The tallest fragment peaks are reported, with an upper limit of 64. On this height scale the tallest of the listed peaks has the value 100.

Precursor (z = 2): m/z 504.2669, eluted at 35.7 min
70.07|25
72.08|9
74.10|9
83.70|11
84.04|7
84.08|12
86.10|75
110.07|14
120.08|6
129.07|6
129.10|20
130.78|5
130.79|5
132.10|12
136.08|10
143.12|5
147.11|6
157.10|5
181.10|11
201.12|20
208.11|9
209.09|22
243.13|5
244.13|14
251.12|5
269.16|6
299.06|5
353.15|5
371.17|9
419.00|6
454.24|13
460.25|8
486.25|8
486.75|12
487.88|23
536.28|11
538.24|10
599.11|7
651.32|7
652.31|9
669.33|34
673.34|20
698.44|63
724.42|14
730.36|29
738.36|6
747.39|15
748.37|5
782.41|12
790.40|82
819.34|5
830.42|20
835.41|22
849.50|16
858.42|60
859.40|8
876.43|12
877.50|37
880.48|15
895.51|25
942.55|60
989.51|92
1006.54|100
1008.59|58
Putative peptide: QPISQHGQL
Chance of being right: 0.99
Alternative assignments: none close
Elemental formula: C43H70N14O14
Error: -0.3 ppm
Bonds covered: 5 of 8
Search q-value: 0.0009
Protein: Nuclear pore complex protein Nup133 (NUP133, Q8WUM0)
Taxon: Homo sapiens
Measured neutral mass: 1006.519 Da
Residues whose order the peaks leave open: Q1-P2, S4-Q5, H6-G7
Peak identities:
70.07|25 <imm(P)>
72.08|9 <n/a>
74.10|9 <n/a>
83.70|11 <n/a>
84.04|7 <imm(Q-NH3)>
84.08|12 <n/a>
86.10|75 <imm(L/I)>
110.07|14 <imm(H)>
120.08|6 <n/a>
129.07|6 <n/a>
129.10|20 <n/a>
130.78|5 <n/a>
130.79|5 <n/a>
132.10|12 <y1>
136.08|10 <n/a>
143.12|5 <n/a>
147.11|6 <n/a>
157.10|5 <n/a>
181.10|11 <n/a>
201.12|20 <n/a>
208.11|9 <b2-H2O>
209.09|22 <b2-NH3>
243.13|5 <y2-NH3>
244.13|14 <n/a>
251.12|5 <n/a>
269.16|6 <n/a>
299.06|5 <n/a>
353.15|5 <SQH internal>
371.17|9 <n/a>
419.00|6 <n/a>
454.24|13 <y4>
460.25|8 <n/a>
486.25|8 <n/a>
486.75|12 <n/a>
487.88|23 <n/a>
536.28|11 <b5-H2O>
538.24|10 <n/a>
599.11|7 <n/a>
651.32|7 <y6-H2O>
652.31|9 <y6-NH3>
669.33|34 <y6>
673.34|20 <b6-H2O>
698.44|63 <n/a>
724.42|14 <n/a>
730.36|29 <b7-H2O>
738.36|6 <n/a>
747.39|15 <n/a>
748.37|5 <b7>
782.41|12 <y7>
790.40|82 <n/a>
819.34|5 <n/a>
830.42|20 <n/a>
835.41|22 <n/a>
849.50|16 <n/a>
858.42|60 <b8-H2O>
859.40|8 <b8-NH3>
876.43|12 <b8>
877.50|37 <n/a>
880.48|15 <n/a>
895.51|25 <n/a>
942.55|60 <n/a>
989.51|92 <n/a>
1006.54|100 <n/a>
1008.59|58 <n/a>

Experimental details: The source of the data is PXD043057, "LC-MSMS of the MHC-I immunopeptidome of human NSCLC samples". Sample organism: Homo sapiens. Sample conditions: material: lung tumor tissue; clinical group: non-small cell lung carcinoma; extract: MHC class I immunoprecipitation (W6/32), eluted peptides. Measurement was carried out with no protease digestion. Acquisition instrument: orbitrap.